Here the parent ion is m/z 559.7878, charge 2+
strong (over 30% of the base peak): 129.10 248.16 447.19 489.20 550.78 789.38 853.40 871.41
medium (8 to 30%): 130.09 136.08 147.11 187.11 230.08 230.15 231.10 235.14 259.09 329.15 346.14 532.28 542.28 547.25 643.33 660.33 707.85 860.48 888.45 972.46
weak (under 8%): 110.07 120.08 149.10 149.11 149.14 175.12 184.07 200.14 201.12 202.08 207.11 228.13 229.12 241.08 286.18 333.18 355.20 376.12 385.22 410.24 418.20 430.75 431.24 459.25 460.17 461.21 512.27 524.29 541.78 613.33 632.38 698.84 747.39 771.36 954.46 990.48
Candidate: EELDRIDTK
P(correct): 0.98
Molecular formula: C46H79N13O19; Monoisotopic mass: 1117.5615 Da; Error: -0.4 ppm; Matched intensity: 48%; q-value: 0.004; Stretches of unproven order: R5-D7
Identified fragments: 129.10 y1-H2O, 130.09 y1-NH3, 147.11 y1, 201.12 internal LD-CO, 229.12 internal LD, 230.15 y2-H2O, 231.10 a2, 241.08 b2-H2O, 248.16 y2, 259.09 b2, 385.22 internal LDR, 430.75 y7++, 550.78 parent-H2O++, 632.38 y5, 747.39 y6, 853.40 b7-H2O, 860.48 y7, 871.41 b7, 954.46 b8-H2O, 972.46 b8

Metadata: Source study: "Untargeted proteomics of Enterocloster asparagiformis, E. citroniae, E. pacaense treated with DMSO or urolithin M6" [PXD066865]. Experimental condition: material: cell lysate; treatment: vehicle (DMSO); time: 4 h. The peptides result from digestion with trypsin. For these measurements the instrument was Orbitrap Fusion.